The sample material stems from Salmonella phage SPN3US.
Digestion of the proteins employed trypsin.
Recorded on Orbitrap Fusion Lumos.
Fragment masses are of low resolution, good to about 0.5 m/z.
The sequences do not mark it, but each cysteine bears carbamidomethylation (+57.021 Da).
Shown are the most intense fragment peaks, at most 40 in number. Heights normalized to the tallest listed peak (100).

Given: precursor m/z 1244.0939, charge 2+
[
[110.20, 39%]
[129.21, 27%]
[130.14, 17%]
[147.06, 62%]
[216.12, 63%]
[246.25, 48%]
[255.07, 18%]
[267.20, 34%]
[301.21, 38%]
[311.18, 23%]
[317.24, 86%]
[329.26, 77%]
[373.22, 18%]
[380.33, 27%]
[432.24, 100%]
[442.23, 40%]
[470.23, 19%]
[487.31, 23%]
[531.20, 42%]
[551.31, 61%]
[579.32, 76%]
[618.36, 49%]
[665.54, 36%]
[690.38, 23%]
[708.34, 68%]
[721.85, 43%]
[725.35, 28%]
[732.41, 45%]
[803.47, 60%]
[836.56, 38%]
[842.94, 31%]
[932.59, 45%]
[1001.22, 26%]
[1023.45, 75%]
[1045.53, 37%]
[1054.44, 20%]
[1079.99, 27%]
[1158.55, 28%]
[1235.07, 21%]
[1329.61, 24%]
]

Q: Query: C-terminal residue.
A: The residue is lysine (K).

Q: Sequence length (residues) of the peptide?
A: 21 residues.

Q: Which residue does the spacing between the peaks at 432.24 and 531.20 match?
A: Delta = 98.96; match: valine (V) (residue mass 99.07).

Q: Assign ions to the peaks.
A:
147.06 → y(1)
246.25 → y(2)
317.24 → y(3)
432.24 → y(4)
531.20 → y(5)
618.36 → y(6)
732.41 → y(7)
803.47 → y(8)
932.59 → y(9)
1045.53 → y(10)
1158.55 → y(11)
1023.45 → y(17)^2
1079.99 → y(18)^2
216.12 → b(2)
329.26 → b(3)
442.23 → b(4)
579.32 → b(5)
708.34 → b(6)
836.56 → b(7)
1054.44 → b(8)
1329.61 → b(10)
665.54 → b(10)^2
721.85 → b(11)^2
842.94 → b(13)^2
129.21 → y(1)-18
311.18 → b(3)-18
690.38 → b(6)-18
301.21 → a(3)
551.31 → a(5)
1235.07 → p-18^2
110.20 → imm. H

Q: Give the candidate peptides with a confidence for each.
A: NTLLHEQW[Dioxidation]CDLLEANSVDAVK
Certainty: highly likely
Alternatives: none close

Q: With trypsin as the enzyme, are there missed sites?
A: There are none.

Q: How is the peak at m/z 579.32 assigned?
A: mz=579.32; ion=b(5); description=the first 5 residues (NTLLH), charge 1+